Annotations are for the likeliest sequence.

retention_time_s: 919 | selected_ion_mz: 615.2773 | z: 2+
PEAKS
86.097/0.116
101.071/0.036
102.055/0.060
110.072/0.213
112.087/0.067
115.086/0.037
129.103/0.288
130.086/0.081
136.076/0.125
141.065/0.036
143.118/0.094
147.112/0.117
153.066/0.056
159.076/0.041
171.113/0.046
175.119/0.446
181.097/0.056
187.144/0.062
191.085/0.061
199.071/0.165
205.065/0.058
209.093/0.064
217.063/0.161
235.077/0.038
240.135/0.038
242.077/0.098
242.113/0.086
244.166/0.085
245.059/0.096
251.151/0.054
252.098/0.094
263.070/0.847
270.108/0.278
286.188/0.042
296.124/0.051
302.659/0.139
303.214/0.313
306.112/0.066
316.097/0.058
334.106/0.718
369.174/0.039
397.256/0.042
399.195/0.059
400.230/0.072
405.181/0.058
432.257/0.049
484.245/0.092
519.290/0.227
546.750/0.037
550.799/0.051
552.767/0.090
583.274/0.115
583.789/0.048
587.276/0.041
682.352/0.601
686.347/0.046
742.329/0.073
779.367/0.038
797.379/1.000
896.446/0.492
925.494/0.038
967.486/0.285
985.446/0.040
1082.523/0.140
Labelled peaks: 797.379 y(6), 263.070 b(2), 334.106 b(3), 682.352 y(5), 896.446 y(7), 175.119 y(1), 303.214 y(2), 967.486 y(8), 270.108 b(3)-CH4SO, 519.290 y(4), 199.071 b(2)-CH4SO, 136.076 immonium Y, 583.274 p-CH4SO²⁺, 245.059 b(2)-H2O, 143.118 int AV-CO, 484.245 y(8)²⁺, 112.087 immonium R-NH3, 306.112 a(3), 102.055 immonium E, 399.195 y(6)²⁺, 316.097 b(3)-H2O, 432.257 y(3), 171.113 int AV, 286.188 y(2)-NH3, 369.174 b(4)-CH4SO, 779.367 y(6)-H2O, 235.077 a(2)
Proposed peptides:
- M(ox)DAVDYSEKR [near certain]
Modifications: oxidation on M1
Elemental formula: C50H80N14O20S
Calculated monoisotopic mass: 1228.5394 Da
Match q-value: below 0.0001

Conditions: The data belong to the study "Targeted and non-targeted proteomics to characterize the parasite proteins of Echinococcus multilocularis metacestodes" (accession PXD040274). The sample was obtained from Echinococcus multilocularis. Experimental condition: material: metacestode vesicle tissue; method: nanoLC C18, Q Exactive, data-dependent label-free. Digested with trypsin. The experiment used HCD for fragmentation.